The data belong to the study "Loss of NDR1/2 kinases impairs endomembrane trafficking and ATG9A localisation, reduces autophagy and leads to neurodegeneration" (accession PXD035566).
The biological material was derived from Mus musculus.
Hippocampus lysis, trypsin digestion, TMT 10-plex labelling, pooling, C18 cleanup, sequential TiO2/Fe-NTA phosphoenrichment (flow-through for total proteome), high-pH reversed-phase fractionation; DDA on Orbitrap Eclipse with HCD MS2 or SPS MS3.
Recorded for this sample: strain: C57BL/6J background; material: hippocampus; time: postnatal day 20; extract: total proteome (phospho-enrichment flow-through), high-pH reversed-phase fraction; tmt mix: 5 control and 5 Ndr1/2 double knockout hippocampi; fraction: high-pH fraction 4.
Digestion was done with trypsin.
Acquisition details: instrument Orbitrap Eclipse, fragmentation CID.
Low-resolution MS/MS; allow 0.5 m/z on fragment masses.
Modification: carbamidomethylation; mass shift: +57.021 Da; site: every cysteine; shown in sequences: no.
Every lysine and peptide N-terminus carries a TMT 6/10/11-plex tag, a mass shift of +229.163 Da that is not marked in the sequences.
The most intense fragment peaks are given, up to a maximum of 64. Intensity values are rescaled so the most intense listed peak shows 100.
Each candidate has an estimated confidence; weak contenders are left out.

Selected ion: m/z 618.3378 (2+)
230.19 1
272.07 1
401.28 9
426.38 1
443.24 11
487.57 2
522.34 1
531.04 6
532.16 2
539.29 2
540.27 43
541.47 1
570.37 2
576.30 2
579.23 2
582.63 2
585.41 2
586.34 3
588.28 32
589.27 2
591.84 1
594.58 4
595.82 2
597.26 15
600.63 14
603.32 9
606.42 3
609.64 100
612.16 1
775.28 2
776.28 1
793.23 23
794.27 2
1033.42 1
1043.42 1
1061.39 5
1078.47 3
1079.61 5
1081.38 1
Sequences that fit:
1. GRPPSSYSR (firm, 99%)
Modifications: only the fixed ones
Error: -0.9 ppm
Intensity explained: 57%
Backbone bonds with an ion: 3 of 8
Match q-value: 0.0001
Fragment matches: b2 (443.24); b3 (540.27); b3 13C (541.47); parent-H2O 2+ (609.64); y7 (793.23); b8 (1061.39)